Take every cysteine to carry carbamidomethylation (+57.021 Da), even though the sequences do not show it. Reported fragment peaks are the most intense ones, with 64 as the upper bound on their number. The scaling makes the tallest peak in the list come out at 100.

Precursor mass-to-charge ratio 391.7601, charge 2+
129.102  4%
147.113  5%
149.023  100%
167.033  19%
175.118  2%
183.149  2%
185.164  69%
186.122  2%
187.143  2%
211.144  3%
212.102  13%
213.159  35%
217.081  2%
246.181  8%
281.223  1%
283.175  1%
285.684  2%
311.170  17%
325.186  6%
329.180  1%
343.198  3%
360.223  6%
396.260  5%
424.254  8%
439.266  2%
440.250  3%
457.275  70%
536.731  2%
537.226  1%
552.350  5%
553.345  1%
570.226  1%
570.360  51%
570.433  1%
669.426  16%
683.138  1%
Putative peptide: IVIPNVK - confident, 98%
Modified residues: none
Chemical formula: C37H67N9O9
Monoisotopic mass: 781.5062 Da
Bonds covered: 6 of 6
Measured neutral mass: 781.506 Da
Stretches of unproven order: none
Peak annotations:
129.102 → y1-H2O
147.113 → y1
183.149 → int(IP-CO)
185.164 → a2
211.144 → int(IP)
212.102 → int(PN)
213.159 → b2
246.181 → y2
285.684 → y5++
311.170 → int(PNV)
325.186 → int(IPN)
343.198 → y3-NH3
360.223 → y3
424.254 → int(VIPN)
439.266 → y4-H2O
440.250 → y4-NH3
457.275 → y4
570.360 → y5
669.426 → y6

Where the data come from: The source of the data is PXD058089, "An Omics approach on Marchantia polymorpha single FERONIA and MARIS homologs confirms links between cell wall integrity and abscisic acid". Derived from Marchantia polymorpha. Sample details: run type: fraction series; material: thallus with rhizoids; pooled conditions: Tak-1, Tak-2, Mpfer-1, Mpmri-1; extract: strong cation exchange fractionation; fraction: SCX fraction 5. Enzymatic digestion was performed using trypsin. Spectra were acquired by HCD fragmentation; the instrument was Q Exactive Plus.